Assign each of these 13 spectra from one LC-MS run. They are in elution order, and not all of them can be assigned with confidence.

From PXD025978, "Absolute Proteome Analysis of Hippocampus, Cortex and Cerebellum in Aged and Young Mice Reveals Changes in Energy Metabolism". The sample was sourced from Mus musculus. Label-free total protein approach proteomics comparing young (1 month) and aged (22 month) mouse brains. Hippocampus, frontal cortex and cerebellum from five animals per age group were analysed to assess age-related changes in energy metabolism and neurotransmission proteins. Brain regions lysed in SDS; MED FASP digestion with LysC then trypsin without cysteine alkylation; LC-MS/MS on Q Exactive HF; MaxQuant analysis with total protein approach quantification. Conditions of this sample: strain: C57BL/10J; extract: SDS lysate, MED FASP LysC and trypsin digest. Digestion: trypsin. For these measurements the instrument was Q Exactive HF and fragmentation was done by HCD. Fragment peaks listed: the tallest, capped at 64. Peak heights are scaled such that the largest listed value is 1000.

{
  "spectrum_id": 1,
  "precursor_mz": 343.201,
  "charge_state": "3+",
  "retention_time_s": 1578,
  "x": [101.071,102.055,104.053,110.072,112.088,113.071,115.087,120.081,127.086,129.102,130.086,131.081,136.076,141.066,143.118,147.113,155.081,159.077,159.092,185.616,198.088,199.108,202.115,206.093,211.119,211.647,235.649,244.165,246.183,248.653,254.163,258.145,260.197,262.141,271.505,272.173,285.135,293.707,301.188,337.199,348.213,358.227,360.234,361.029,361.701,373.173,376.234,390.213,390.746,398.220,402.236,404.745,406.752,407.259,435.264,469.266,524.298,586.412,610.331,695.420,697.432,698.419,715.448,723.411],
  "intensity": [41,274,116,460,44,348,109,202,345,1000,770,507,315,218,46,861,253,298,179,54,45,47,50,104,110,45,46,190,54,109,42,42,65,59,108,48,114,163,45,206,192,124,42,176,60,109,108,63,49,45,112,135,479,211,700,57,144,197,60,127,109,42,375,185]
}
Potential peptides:
* GTGPEGRIIK (0.99)
Molecular formula: C44H78N14O14
Calculated monoisotopic mass: 1026.5822 Da
Bonds covered: 6 of 9
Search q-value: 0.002
Interpreted peaks: y1 at 147.113; y2 at 260.197; y5++ at 293.707; y6 at 715.448; y6++ at 358.227; y7++ at 406.752; y7+++ at 271.505; y8++ at 435.264; b2 at 159.077; y1-H2O at 129.102; y1-NH3 at 130.086; y6-H2O at 697.432; y6-NH3 at 698.419; b2-H2O at 141.066; b3-H2O at 198.088; a2 at 131.081; parent-H2O+++ at 337.199; internal GP-CO at 127.086; internal GP at 155.081; E immonium at 102.055; R-NH3 immonium at 112.088

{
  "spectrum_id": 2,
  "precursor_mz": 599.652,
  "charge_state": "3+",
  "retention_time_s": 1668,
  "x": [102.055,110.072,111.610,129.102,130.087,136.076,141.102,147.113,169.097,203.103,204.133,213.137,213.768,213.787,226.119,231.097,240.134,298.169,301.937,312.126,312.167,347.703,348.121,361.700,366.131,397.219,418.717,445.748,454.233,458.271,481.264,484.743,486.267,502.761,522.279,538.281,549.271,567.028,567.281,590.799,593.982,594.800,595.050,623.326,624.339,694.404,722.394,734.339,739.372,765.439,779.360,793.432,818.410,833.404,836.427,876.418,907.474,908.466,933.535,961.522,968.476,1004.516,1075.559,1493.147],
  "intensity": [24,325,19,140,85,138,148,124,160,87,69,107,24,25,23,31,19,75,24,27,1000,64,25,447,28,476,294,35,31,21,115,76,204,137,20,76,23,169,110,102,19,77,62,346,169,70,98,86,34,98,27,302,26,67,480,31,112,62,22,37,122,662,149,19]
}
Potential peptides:
* RETVHVAPAPDTYRGK (0.99)
Molecular formula: C78H125N25O24
Calculated monoisotopic mass: 1795.9329 Da
Bonds covered: 9 of 15
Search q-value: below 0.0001
Interpreted peaks: y1 at 147.113; y2 at 204.133; y6 at 739.372; y7 at 836.427; y7++ at 418.717; y8++ at 454.233; y9 at 1004.516; y9++ at 502.761; y10 at 1075.559; y10++ at 538.281; b4 at 486.267; b5 at 623.326; b5++ at 312.167; b6 at 722.394; b6++ at 361.700; b7 at 793.432; b7++ at 397.219; b8++ at 445.748; b9 at 961.522; b9++ at 481.264; y1-H2O at 129.102; y1-NH3 at 130.087; y7-H2O at 818.410; a4 at 458.271; a6 at 694.404; a7 at 765.439; parent-NH3+++ at 593.982; internal AP-CO at 141.102; internal AP at 169.097; internal ET-CO at 203.103; internal ET at 231.097; internal APA at 240.134; E immonium at 102.055; H immonium at 110.072; Y immonium at 136.076

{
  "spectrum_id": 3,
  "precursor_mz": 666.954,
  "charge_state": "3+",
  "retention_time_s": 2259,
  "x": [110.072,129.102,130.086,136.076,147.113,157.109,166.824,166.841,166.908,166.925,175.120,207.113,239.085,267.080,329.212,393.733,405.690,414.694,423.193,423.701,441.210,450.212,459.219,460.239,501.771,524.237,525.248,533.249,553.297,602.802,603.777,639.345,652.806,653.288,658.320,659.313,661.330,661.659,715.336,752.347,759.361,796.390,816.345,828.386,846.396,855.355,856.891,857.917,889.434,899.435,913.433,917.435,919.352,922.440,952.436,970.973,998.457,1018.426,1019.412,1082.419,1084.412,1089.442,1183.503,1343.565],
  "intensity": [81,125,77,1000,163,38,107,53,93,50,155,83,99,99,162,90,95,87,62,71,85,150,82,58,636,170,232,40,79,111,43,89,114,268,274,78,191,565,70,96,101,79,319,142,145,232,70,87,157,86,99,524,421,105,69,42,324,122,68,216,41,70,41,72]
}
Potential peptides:
* TTRSPDTSAYCYETM(ox)EK (0.99)
Molecular formula: C82H127N21O33S2
Calculated monoisotopic mass: 1997.8347 Da
Bonds covered: 10 of 16
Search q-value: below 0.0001
Interpreted peaks: y1 at 147.113; y3 at 423.193; y4 at 524.237; y5 at 653.288; y6 at 816.345; y7 at 919.352; y8 at 1082.419; b6 at 658.320; b7 at 759.361; b8 at 846.396; b8++ at 423.701; b9 at 917.435; b9++ at 459.219; b11 at 1183.503; y1-H2O at 129.102; y1-NH3 at 130.086; y4-CH4SO at 460.239; y6-CH4SO at 752.347; y7-CH4SO at 855.355; b8-H2O at 828.386; b8-H2O++ at 414.694; b9-H2O at 899.435; b9-H2O++ at 450.212; a9 at 889.434; internal YC-CO at 239.085; internal YC at 267.080; Y immonium at 136.076

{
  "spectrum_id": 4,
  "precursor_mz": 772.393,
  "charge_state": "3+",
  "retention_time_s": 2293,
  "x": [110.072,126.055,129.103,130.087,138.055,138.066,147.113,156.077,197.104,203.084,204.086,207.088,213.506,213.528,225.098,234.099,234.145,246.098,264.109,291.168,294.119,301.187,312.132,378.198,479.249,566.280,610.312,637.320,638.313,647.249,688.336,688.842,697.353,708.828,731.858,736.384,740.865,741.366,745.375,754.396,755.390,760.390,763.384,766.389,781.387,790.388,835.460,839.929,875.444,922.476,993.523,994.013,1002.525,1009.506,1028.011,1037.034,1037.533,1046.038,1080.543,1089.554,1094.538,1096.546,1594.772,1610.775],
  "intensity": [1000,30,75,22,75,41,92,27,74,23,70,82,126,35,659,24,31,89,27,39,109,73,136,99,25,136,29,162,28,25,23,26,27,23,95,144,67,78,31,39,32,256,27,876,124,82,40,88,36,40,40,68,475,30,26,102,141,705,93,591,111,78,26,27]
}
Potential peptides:
* HSSPVGRPSVGSASSSVVASTSGSK (0.99)
Molecular formula: C94H159N31O37
Calculated monoisotopic mass: 2314.1513 Da
Bonds covered: 16 of 24
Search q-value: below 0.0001
Interpreted peaks: y1 at 147.113; y2 at 234.145; y3 at 291.168; y4 at 378.198; y5 at 479.249; y6 at 566.280; y7 at 637.320; y8 at 736.384; y9 at 835.460; y10 at 922.476; y11 at 1009.506; y12 at 1096.546; y18 at 1594.772; y22++ at 1002.525; y23++ at 1046.038; y24++ at 1089.554; b2 at 225.098; b3 at 312.132; b13++ at 610.312; b15++ at 697.353; b16++ at 740.865; b17++ at 790.388; b18++ at 839.929; b19++ at 875.444; y1-H2O at 129.103; y1-NH3 at 130.087; y22-H2O++ at 993.523; y22-NH3++ at 994.013; y23-H2O++ at 1037.034; y23-NH3++ at 1037.533; y24-H2O++ at 1080.543; b2-H2O at 207.088; b3-H2O at 294.119; b15-H2O++ at 688.336; b15-NH3++ at 688.842; b16-H2O++ at 731.858; b17-H2O++ at 781.387; a2 at 197.104; parent-H2O+++ at 766.389; H immonium at 110.072; b16++ iso1 at 741.366

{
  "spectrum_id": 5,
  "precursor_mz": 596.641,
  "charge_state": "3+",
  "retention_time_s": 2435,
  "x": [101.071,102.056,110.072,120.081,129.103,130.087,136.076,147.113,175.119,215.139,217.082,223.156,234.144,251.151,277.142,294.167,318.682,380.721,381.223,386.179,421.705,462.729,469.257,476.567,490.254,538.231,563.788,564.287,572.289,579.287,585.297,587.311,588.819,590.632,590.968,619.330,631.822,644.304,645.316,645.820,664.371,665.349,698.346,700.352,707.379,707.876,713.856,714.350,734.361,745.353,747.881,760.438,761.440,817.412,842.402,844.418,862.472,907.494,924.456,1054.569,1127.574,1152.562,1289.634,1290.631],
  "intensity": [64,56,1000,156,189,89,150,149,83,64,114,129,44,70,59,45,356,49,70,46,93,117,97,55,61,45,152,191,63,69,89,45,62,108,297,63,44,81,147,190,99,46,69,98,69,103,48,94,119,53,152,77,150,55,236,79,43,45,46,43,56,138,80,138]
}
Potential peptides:
* HRVIGSGCNLDSARFR (0.90)
Molecular formula: C74H122N28O22S
Calculated monoisotopic mass: 1786.9009 Da
Bonds covered: 5 of 15
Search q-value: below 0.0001
Interpreted peaks: y1 at 175.119; y5++ at 318.682; y13++ at 698.346; y14++ at 747.881; b2 at 294.167; b9 at 924.456; b9++ at 462.729; b11 at 1152.562; y5-NH3 at 619.330; y6-NH3 at 734.361; y15-NH3++ at 817.412; b2-NH3 at 277.142; parent-NH3+++ at 590.968; H immonium at 110.072; F immonium at 120.081
Looks chimeric with: HIVERNTEFYHIPTHSDASK/4 at m/z 596.05, with y1 at 147.113; y2 at 234.144; b2 at 251.151; y6 at 644.304; y7 at 745.353; y8 at 842.402; b10 at 1289.634

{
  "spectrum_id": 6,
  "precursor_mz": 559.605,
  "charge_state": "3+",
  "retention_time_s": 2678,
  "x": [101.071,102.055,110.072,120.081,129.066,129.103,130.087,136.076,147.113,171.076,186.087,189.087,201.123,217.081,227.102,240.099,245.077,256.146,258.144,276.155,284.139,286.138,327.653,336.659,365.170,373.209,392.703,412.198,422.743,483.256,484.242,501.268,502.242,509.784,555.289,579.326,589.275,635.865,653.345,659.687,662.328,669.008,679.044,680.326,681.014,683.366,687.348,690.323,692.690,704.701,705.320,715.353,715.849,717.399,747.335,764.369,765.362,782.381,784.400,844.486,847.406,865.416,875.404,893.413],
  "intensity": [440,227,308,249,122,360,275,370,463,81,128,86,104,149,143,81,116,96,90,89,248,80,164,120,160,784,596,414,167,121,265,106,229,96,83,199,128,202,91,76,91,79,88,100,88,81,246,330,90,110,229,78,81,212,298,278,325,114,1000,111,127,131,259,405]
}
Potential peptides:
* ESFRSTGQPWQPEK (0.99)
Molecular formula: C74H109N21O24
Calculated monoisotopic mass: 1675.7954 Da
Bonds covered: 7 of 13
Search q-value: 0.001
Interpreted peaks: y1 at 147.113; y2 at 276.155; y3 at 373.209; y4 at 501.268; y5 at 687.348; y6 at 784.400; y6++ at 392.703; b2 at 217.081; b8 at 893.413; y1-H2O at 129.103; y1-NH3 at 130.087; y2-H2O at 258.144; y4-H2O at 483.256; y4-NH3 at 484.242; b4-H2O at 502.242; b5-H2O at 589.275; b6-H2O at 690.323; b8-H2O at 875.404; a1 at 102.055; a2 at 189.087; a8 at 865.416; internal GQ at 186.087; internal PE at 227.102; internal PW-CO at 256.146; internal PW at 284.139; internal QPW at 412.198; Q immonium at 101.071; F immonium at 120.081

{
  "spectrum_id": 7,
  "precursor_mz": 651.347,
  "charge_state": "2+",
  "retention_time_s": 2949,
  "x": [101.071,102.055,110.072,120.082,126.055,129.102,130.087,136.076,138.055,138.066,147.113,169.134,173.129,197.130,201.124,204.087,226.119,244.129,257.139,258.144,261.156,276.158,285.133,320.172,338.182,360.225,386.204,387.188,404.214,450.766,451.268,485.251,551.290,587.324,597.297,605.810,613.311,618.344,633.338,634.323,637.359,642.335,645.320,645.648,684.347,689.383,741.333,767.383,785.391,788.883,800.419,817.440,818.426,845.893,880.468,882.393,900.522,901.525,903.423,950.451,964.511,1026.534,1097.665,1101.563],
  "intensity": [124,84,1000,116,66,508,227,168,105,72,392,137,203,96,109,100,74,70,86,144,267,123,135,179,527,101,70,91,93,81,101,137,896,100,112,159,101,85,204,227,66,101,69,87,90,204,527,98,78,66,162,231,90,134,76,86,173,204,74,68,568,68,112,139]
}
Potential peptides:
* SLHFQATLQEK (0.99)
Molecular formula: C58H92N16O18
Calculated monoisotopic mass: 1300.6776 Da
Bonds covered: 9 of 10
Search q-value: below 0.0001
Interpreted peaks: y1 at 147.113; y2 at 276.158; y3 at 404.214; y5 at 618.344; y6 at 689.383; y7 at 817.440; y8 at 964.511; y9 at 1101.563; y9++ at 551.290; b2 at 201.124; b3 at 338.182; b4 at 485.251; b5 at 613.311; b6 at 684.347; b7 at 785.391; b9 at 1026.534; y1-H2O at 129.102; y1-NH3 at 130.087; y2-H2O at 258.144; y3-H2O at 386.204; y3-NH3 at 387.188; y7-NH3 at 800.419; b3-H2O at 320.172; b7-H2O at 767.383; b8-H2O at 880.468; a2 at 173.129; parent-H2O++ at 642.335; internal HF-CO at 257.139; internal HF at 285.133; Q immonium at 101.071; E immonium at 102.055; H immonium at 110.072; F immonium at 120.082

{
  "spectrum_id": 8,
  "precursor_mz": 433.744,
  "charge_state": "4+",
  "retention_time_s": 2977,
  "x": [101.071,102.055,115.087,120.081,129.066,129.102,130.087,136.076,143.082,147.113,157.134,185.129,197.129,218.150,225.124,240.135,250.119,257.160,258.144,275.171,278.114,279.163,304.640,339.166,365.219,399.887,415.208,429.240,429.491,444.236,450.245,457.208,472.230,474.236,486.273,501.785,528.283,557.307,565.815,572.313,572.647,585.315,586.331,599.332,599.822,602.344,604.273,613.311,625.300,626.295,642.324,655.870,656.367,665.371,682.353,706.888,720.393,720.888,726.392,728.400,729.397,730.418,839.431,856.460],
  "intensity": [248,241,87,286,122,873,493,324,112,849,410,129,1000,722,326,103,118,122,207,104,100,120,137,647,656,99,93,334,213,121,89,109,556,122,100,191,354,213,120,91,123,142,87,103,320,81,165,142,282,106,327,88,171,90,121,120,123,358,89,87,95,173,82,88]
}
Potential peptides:
* QFRGLQSRIELEQK (0.90)
Molecular formula: C75H126N24O23
Calculated monoisotopic mass: 1730.9428 Da
Bonds covered: 5 of 13
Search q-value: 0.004
Interpreted peaks: y1 at 147.113; y2 at 275.171; y8++ at 501.785; y9++ at 565.815; y12+++ at 486.273; b5 at 602.344; b12++ at 729.397; y1-H2O at 129.102; y1-NH3 at 130.087; y2-H2O at 257.160; y2-NH3 at 258.144; y9-NH3++ at 557.307; b3-NH3 at 415.208; b4-NH3 at 472.230; b5-NH3 at 585.315; b10-H2O++ at 599.332; b10-NH3++ at 599.822; b11-H2O++ at 655.870; b11-NH3++ at 656.367; b12-H2O++ at 720.393; b12-NH3++ at 720.888; a1 at 101.071; parent-H2O++++ at 429.240; parent-NH3++++ at 429.491; E immonium at 102.055; F immonium at 120.081

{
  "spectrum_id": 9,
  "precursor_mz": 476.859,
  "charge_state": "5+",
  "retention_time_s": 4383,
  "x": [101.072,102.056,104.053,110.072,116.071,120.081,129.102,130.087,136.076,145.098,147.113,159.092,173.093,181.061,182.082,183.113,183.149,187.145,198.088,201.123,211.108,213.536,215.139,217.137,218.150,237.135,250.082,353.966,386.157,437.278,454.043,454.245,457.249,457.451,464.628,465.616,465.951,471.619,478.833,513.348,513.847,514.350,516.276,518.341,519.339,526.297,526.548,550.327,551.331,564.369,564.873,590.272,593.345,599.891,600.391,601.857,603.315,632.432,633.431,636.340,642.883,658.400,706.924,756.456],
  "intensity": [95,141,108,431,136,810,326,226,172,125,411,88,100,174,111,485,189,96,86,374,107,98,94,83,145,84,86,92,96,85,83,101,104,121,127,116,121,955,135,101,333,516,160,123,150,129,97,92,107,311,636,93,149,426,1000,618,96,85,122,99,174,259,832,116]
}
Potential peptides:
* NM(ox)QNVEHVPLTLDRAMRLVK (0.90)
Molecular formula: C101H174N32O30S2
Calculated monoisotopic mass: 2379.2515 Da
Bonds covered: 9 of 19
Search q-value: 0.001
Interpreted peaks: y1 at 147.113; y7++ at 437.278; y9++ at 551.331; y10++ at 601.857; y11++ at 658.400; y12++ at 706.924; y12+++ at 471.619; y13++ at 756.456; y14+++ at 550.327; y15+++ at 593.345; y1-H2O at 129.102; y1-NH3 at 130.087; b2-CH4SO at 198.088; Q immonium at 101.072; E immonium at 102.056; M immonium at 104.053; H immonium at 110.072

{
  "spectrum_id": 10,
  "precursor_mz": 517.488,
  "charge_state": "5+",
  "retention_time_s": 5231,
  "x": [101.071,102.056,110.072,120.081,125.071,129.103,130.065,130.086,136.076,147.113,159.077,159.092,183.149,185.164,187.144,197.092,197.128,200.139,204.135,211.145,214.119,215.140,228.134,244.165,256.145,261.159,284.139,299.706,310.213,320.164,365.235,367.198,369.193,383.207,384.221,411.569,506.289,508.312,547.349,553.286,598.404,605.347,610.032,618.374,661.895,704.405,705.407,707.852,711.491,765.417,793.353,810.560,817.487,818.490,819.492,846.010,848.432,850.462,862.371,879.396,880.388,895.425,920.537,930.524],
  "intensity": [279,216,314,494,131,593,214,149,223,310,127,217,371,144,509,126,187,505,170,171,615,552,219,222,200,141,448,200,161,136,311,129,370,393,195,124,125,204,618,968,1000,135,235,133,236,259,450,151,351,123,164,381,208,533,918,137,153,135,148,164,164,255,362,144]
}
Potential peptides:
* VNLGVGAYRTDESQPWVLPVVRK (0.90)
Molecular formula: C117H187N33O33
Calculated monoisotopic mass: 2582.3969 Da
Bonds covered: 8 of 22
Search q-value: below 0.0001
Interpreted peaks: y1 at 147.113; y5 at 598.404; y5++ at 299.706; y5+++ at 200.139; y6 at 711.491; y7 at 810.560; y9++ at 547.349; y9+++ at 365.235; b2 at 214.119; b4 at 384.221; b9 at 930.524; y1-H2O at 129.103; y1-NH3 at 130.086; b2-NH3 at 197.092; b4-NH3 at 367.198; internal VGA at 228.134; internal VLP at 310.213; internal PWV at 383.207; Q immonium at 101.071; E immonium at 102.056; Y immonium at 136.076; W immonium at 159.092

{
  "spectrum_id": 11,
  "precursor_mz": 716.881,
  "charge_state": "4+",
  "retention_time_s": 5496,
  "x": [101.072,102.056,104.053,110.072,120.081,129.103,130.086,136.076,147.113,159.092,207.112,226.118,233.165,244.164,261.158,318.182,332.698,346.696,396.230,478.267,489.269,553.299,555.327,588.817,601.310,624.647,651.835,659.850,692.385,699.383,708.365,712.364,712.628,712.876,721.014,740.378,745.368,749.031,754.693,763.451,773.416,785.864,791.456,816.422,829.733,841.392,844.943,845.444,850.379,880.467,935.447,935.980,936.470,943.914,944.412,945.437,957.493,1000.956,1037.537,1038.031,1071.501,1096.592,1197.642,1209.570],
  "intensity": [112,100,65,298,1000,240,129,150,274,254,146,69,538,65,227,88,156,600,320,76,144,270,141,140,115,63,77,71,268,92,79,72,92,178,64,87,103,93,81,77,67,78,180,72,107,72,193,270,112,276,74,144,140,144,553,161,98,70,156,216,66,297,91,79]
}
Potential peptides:
* ERGLVHVWQAGSFSLTPERLPGWGGK (0.99)
Molecular formula: C131H198N38O35
Calculated monoisotopic mass: 2863.4882 Da
Bonds covered: 12 of 25
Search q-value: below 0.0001
Interpreted peaks: y1 at 147.113; y3 at 261.158; y6 at 601.310; y10 at 1096.592; y11 at 1197.642; y13++ at 699.383; y16++ at 844.943; y17++ at 880.467; y19++ at 1037.537; b5 at 555.327; b6 at 692.385; b6++ at 346.696; b7 at 791.456; b7++ at 396.230; b8++ at 489.269; b9++ at 553.299; b10++ at 588.817; y1-H2O at 129.103; y1-NH3 at 130.086; y18-NH3++ at 935.980; b12-H2O++ at 651.835; a1 at 102.056; parent-NH3++++ at 712.628; Q immonium at 101.072; H immonium at 110.072; F immonium at 120.081; W immonium at 159.092; parent-NH3++++ iso1 at 712.876; y16++ iso1 at 845.444; y19++ iso1 at 1038.031

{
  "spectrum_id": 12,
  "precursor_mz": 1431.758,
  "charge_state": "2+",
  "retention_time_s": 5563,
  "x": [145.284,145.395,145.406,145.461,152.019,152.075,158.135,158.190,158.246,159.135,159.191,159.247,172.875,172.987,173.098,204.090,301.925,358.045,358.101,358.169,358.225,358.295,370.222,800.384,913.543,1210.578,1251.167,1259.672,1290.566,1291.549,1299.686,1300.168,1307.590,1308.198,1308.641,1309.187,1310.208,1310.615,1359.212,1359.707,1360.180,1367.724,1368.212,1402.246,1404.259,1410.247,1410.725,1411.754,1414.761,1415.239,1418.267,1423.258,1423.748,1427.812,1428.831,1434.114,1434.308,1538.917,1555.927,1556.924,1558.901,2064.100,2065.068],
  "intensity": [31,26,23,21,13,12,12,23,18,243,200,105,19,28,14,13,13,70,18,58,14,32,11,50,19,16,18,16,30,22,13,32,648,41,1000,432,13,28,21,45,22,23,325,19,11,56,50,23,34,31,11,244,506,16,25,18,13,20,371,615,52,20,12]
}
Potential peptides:
* NVREATESFASDPILYRPVAVALDTK (0.60)
Interpreted peaks: y9 at 913.543; y14 at 1555.927; b3 at 370.222; b7 at 800.384; b12 at 1307.590; b24++ at 1308.198; y14-NH3 at 1538.917; b12-NH3 at 1290.566; b24-NH3++ at 1299.686; parent-NH3++ at 1423.258; parent-NH3++ iso1 at 1423.748; y14 iso1 at 1556.924

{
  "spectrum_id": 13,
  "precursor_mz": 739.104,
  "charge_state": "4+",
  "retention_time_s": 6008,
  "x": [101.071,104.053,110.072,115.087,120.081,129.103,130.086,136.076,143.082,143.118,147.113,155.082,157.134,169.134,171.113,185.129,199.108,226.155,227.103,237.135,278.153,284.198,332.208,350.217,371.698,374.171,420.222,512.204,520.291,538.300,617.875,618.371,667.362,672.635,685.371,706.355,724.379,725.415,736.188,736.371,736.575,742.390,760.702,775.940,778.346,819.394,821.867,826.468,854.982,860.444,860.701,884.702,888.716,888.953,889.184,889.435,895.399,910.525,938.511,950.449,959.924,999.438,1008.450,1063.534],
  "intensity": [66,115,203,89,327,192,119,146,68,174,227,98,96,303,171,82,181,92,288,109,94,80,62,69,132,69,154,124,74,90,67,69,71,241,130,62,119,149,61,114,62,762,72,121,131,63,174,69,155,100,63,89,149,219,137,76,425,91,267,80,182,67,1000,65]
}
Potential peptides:
* HVLSTFGPVPEFSGATVERVSEDMCMK (0.99)
Molecular formula: C128H201N33O41S3
Calculated monoisotopic mass: 2952.3820 Da
Bonds covered: 14 of 26
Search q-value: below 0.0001
Interpreted peaks: y1 at 147.113; y2 at 278.153; y4 at 512.204; y14++ at 778.346; y15++ at 821.867; y16++ at 895.399; y17++ at 959.924; y18++ at 1008.450; y18+++ at 672.635; b2 at 237.135; b3 at 350.217; b5 at 538.300; b6 at 685.371; b7 at 742.390; b7++ at 371.698; b8++ at 420.222; b9 at 938.511; y1-H2O at 129.103; y1-NH3 at 130.086; y18-H2O++ at 999.438; b3-H2O at 332.208; b5-H2O at 520.291; b6-H2O at 667.362; b7-H2O at 724.379; internal GP at 155.082; internal PE-CO at 199.108; internal PE at 227.103; internal PEF at 374.171; M immonium at 104.053; H immonium at 110.072; F immonium at 120.081